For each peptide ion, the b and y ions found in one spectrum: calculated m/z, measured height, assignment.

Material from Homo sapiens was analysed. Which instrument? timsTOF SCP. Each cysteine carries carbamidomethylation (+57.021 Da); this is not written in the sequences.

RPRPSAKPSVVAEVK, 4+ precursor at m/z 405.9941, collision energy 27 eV
	246.1812[0.408] <y_2>
	297.6772[0.500] <b_5++>
	375.2238[0.473] <y_3>
	397.2432[1.000] <b_7++>
	445.7696[0.538] <b_8++>
	446.2609[0.375] <y_4>
	489.2856[0.571] <b_9++>
	507.3150[0.674] <b_4>
	538.8198[0.772] <b_10++>
	545.3293[0.495] <y_5>
	644.3978[0.130] <y_6>
	665.3842[0.207] <b_6>
	731.4298[0.522] <y_7>
	793.4791[0.380] <b_7>

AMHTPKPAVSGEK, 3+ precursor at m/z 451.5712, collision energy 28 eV
	408.2347[0.446] <y_8++>
	420.2089[1.000] <y_4>
	441.1915[0.520] <b_4>
	519.2773[0.333] <y_5>
	575.8144[0.684] <y_11++>
	590.3144[0.836] <y_6>
	687.3672[0.853] <y_7>
	912.5149[0.051] <y_9>
	1013.5626[0.396] <y_10>

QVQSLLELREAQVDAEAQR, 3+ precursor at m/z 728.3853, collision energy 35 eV
	303.1775[0.171] <y_2>
	356.1928[0.471] <b_3>
	374.2146[0.459] <y_3>
	394.6985[0.859] <y_7++>
	443.2249[0.447] <b_4>
	494.2463[0.347] <y_9++>
	503.2572[0.312] <y_4>
	574.2944[0.229] <y_5>
	636.8182[0.624] <y_11++>
	689.3213[0.477] <y_6>
	693.3602[0.712] <y_12++>
	698.3832[0.688] <b_12++>
	757.8815[1.000] <y_13++>
	788.3897[0.759] <y_7>
	814.4235[0.676] <y_14++>
	870.9656[0.559] <y_15++>
	914.4816[0.394] <y_16++>
	916.4483[0.371] <y_8>
	978.5109[0.794] <y_17++>
	1116.5280[0.571] <y_10>

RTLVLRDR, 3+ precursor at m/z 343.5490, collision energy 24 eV
	258.1561[0.415] <b_2>
	290.1459[0.392] <y_2>
	292.2000[0.708] <b_5++>
	329.7034[0.924] <y_5++>
	371.2401[0.429] <b_3>
	386.2454[0.660] <y_6++>
	427.7640[0.047] <b_7++>
	436.7693[1.000] <y_7++>
	470.3085[0.297] <b_4>
	559.3311[0.377] <y_4>
	658.3995[0.269] <y_5>

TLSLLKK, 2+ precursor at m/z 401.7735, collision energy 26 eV
	147.1128[0.031] <y_1>
	215.1390[0.527] <b_2>
	275.2078[0.459] <y_2>
	388.2918[0.299] <y_3>
	501.3759[0.531] <y_4>
	588.4079[1.000] <y_5>
	701.4920[0.255] <y_6>

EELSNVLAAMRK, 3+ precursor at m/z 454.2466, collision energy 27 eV
	253.1494[0.660] <y_4++>
	303.2139[0.538] <y_2>
	434.2544[0.434] <y_3>
	451.7657[0.608] <y_8++>
	495.2817[0.821] <y_9++>
	505.2915[0.368] <y_4>
	551.8237[0.476] <y_10++>
	573.2515[0.358] <b_5>
	576.3286[1.000] <y_5>
	672.3199[0.288] <b_6>
	689.4127[0.472] <y_6>
	788.4811[0.363] <y_7>
	989.5561[0.118] <y_9>

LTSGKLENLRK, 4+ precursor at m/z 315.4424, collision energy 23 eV
	386.7374[0.739] <y_6++>
	416.2980[0.587] <y_3>
	450.7849[0.920] <y_7++>
	522.8116[0.935] <y_9++>
	530.3409[0.826] <y_4>
	659.3835[1.000] <y_5>
	772.4676[0.768] <y_6>
	900.5625[0.478] <y_7>

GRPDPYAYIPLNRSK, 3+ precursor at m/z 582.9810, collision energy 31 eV
	343.6665[0.166] <b_6++>
	357.7165[0.437] <y_6++>
	379.1850[0.175] <b_7++>
	426.2096[0.473] <b_4>
	460.7167[0.305] <b_8++>
	504.2889[0.202] <y_4>
	517.2587[0.183] <b_9++>
	523.2623[0.053] <b_5>
	617.3729[0.249] <y_5>
	686.3256[0.288] <b_6>
	714.4257[1.000] <y_6>
	757.3628[0.443] <b_7>
	827.5098[0.150] <y_7>
	920.4261[0.205] <b_8>
	990.5731[0.055] <y_8>
	1033.5101[0.072] <b_9>

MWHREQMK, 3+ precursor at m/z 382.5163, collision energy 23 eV
	318.1271[0.627] <b_2>
	370.6685[0.717] <b_5++>
	406.2119[0.469] <y_3>
	414.7109[0.841] <y_6++>
	434.6978[0.862] <b_6++>
	455.1860[0.683] <b_3>
	507.7505[1.000] <y_7++>
	535.2545[0.724] <y_4>
	691.3556[0.365] <y_5>
	828.4145[0.462] <y_6>
	868.3882[0.145] <b_6>

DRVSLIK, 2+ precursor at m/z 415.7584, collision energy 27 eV
	260.1969[0.261] <y_2>
	371.2037[0.183] <b_3>
	373.2809[0.232] <y_3>
	458.2358[0.256] <b_4>
	460.3130[0.185] <y_4>
	559.3813[0.261] <y_5>
	571.3198[1.000] <b_5>
	684.4039[0.283] <b_6>
	715.4825[0.095] <y_6>